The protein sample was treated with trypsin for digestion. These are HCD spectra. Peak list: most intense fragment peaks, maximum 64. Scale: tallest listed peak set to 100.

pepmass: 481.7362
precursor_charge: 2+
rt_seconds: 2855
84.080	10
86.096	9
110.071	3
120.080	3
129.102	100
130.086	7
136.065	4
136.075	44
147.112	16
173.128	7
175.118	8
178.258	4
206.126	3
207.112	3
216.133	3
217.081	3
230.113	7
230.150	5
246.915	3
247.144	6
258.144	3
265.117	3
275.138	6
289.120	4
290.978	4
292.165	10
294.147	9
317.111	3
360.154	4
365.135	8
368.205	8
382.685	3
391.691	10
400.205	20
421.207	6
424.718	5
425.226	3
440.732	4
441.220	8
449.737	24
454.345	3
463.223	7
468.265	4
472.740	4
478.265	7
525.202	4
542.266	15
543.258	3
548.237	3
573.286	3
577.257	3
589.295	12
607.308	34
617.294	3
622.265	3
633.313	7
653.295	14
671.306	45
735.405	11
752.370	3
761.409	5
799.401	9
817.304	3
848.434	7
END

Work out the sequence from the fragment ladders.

For precursor m/z 481.7362 and charge 2+: neutral mass 961.458 Da.

y ions read from the C-terminal end; the starting point is water plus a proton (19.018):
y1 147.112: +128.094 = K
y2 294.147: +147.035 = M(+15.99)
y3 441.220: +147.073 = F
y4 542.266: +101.046 = T
y5 671.306: +129.040 = E
y6 799.401: +128.095 = K
What is left from the last y ion to MH+: 163.06 = Y

b ions, from the N-terminus, starting at a proton (1.007):
b2 292.165: +291.158 = tentatively K + Y, order unknown
b3 421.207: +129.042 = E

The matched peptide is YKETFM[+15.9949]K, calculated mass 961.458 Da.

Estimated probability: 0.99
Marked peaks:
* 147.112 = y1
* 294.147 = y2
* 441.220 = y3
* 542.266 = y4
* 671.306 = y5
* 799.401 = y6
* 400.205 = y6++
* 292.165 = b2
* 421.207 = b3
* 129.102 = y1-H2O
* 130.086 = y1-NH3
* 230.150 = y2-CH4SO
* 478.265 = y4-CH4SO
* 607.308 = y5-CH4SO
* 653.295 = y5-H2O
* 735.405 = y6-CH4SO
* 368.205 = y6-CH4SO++
* 391.691 = y6-NH3++
* 275.138 = b2-NH3
* 449.737 = precursor-CH4SO++
* 525.202 = internal ETFM[+15.9949]
* 84.080 = immonium K-NH3
* 120.080 = immonium F
* 136.075 = immonium Y